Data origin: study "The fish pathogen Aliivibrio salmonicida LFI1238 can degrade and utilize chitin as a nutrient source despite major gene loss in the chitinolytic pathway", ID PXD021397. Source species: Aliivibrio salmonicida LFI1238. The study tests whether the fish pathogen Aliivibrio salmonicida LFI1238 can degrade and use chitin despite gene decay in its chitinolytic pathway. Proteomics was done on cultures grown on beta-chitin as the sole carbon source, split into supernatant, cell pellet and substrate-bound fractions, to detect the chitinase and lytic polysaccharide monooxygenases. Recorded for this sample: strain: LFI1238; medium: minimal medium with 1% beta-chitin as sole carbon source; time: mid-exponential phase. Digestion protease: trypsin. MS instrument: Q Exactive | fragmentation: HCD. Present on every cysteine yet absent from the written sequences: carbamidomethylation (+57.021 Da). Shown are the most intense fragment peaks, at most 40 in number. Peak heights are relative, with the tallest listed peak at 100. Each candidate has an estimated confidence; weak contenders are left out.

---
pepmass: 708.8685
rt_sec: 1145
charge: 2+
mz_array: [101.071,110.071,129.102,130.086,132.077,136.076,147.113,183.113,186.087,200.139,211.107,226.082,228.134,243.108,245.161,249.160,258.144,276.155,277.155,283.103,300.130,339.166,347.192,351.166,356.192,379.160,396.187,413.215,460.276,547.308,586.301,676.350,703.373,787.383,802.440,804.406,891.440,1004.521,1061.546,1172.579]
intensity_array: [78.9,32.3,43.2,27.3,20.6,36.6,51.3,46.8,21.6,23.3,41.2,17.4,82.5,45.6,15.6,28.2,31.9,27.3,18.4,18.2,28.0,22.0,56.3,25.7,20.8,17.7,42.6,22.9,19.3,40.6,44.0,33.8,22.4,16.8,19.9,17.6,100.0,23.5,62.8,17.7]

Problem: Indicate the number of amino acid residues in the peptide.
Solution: Length: 13 residues.

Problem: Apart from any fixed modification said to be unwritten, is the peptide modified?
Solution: None.

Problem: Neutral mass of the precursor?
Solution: Applying (m/z − 1.00728) × 2 yields 1415.722 Da.

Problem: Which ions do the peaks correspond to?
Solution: y1 +K at 147.11 | y2 +E at 276.16 | y3 +A at 347.19 | y4 +L at 460.28 | y5 +S at 547.31 | y6 +E at 676.35 | y7 +Q at 804.41 | y8 +S at 891.44 | y9 +L at 1004.52 | y10 +G at 1061.55 | b2 +LN at 228.13 | b3 +Q at 356.19 | b4 +G at 413.22 | y1-H2O at 129.10 | y1-NH3 at 130.09 | y2-H2O at 258.14 | y7-NH3 at 787.38 | y11-NH3 at 1172.58 | y11-H2O++ at 586.30 | b2-NH3 at 211.11 | b3-NH3 at 339.17 | b4-NH3 at 396.19 | a2 at 200.14 | QG internal at 186.09 | NQ internal at 243.11 | NQG internal at 300.13 | Q immonium at 101.07

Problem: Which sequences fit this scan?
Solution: LNQGLSQESLAEK (prob. 0.99)

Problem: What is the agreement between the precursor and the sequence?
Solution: Calculation gives m/z 708.8701, hence an error of -2.2 ppm.

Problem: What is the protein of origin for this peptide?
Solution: Peptidase, S24-like (VSAL_p320_13, B6ET56), residues 13 to 25.

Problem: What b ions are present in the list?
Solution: b2, b3 and b4.

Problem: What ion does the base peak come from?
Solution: m/z 891.440 is labelled y8, which refers to the last 8 residues (SQESLAEK), charge 1+.